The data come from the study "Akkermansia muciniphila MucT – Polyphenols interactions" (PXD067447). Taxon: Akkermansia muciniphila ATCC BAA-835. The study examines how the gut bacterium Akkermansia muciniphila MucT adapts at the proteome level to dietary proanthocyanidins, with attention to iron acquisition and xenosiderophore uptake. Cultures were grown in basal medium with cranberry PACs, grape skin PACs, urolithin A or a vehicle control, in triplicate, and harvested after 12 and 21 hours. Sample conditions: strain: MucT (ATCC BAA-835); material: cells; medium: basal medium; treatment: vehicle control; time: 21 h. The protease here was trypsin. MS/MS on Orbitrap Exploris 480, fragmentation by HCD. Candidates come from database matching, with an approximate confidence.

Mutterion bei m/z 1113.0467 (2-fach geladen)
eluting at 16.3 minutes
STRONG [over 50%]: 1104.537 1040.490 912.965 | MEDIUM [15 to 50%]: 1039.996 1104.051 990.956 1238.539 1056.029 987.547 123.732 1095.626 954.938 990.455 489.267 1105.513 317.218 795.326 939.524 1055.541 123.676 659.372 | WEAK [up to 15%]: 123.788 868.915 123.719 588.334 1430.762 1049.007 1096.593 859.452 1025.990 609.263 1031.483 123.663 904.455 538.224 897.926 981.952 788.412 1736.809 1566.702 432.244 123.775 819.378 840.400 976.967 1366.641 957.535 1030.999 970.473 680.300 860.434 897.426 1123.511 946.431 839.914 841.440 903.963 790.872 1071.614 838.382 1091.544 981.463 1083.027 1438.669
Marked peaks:
y3+ 317.218
y4+ 432.244
y5+ 489.267
b5+ 538.224
y6+ 588.334
b6+ 609.263
y7+ 659.372
b7+ 680.300
y8+ 788.412
b8+ 795.326
b16++ 819.378
y9-H2O+ 841.440
y9+ 859.452
b17++ 868.915
b18++ 897.426
b18++ 13C 897.926
y18-H2O++ 903.963
y18-NH3++ 904.455
y18++ 912.965
b19-NH3++ 946.431
b19++ 954.938
y19++ 970.473
b20-NH3++ 981.952
y10+ 987.547
b20++ 990.455
b20++ 13C 990.956
b21-NH3++ 1031.483
b21++ 1039.996
b21++ 13C 1040.490
y21++ 1055.541
p-NH3++ 1104.537
b11-H2O+ 1105.513
b11+ 1123.511
b12+ 1238.539
b13+ 1366.641
y14+ 1430.762
b15+ 1566.702
b17+ 1736.809
Best hit: DAVDHAADRTADKAEAVGDAVK 0.99
Monoisotopic mass: 2224.0720 Da | Mass error: +3.1 ppm | Explained intensity: 71% | Protein: Late embryogenesis abundant protein (Amuc_0882, B2UQI0) | Location: 86-107 | Residues whose order the peaks leave open: A2-V3, R9-A11